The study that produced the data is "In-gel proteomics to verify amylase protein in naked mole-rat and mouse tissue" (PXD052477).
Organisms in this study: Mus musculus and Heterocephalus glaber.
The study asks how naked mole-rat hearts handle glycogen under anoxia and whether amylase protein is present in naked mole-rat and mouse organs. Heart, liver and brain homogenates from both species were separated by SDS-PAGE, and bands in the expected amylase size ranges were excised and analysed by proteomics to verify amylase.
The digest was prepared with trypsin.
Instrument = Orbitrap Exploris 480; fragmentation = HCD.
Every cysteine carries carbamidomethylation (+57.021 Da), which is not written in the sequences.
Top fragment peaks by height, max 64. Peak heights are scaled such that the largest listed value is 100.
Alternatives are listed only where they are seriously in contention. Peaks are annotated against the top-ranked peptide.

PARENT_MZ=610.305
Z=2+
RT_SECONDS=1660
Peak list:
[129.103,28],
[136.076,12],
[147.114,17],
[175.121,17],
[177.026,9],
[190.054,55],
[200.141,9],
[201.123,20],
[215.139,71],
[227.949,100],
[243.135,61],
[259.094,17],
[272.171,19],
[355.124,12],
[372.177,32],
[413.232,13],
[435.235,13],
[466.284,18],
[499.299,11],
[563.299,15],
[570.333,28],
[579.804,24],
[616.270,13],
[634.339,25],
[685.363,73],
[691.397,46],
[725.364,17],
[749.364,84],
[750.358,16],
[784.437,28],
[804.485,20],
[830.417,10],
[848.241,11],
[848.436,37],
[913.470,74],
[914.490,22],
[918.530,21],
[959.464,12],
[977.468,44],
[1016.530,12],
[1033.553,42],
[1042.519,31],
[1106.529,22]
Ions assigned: y1 175.12 | a2 215.14 | b2 243.14 | b3 372.18 | y3 435.24 | y4-CH4SO 499.30 | y4 563.30 | y5 634.34 | y6-CH4SO 685.36 | y6 749.36 | y7-CH4SO 784.44 | y7-H2O 830.42 | y7 848.44 | y8-H2O 959.46 | y8 977.47 | y9-CH4SO 1042.52 | y9 1106.53
Best match: IQ(deam)EVDAQM(ox)LR - 0.99
Modified residues: deamidation on Q2 and oxidation on M8
Formula: C50H86N14O19S
Calculated monoisotopic mass: 1218.5914 Da
Share of listed intensity explained: 46%
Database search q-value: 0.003
Protein match: Cytochrome b-c1 complex subunit 1, mitochondrial (Uqcrc1, Q9CZ13)
Location: 433-442
Neutral mass: 1218.595 Da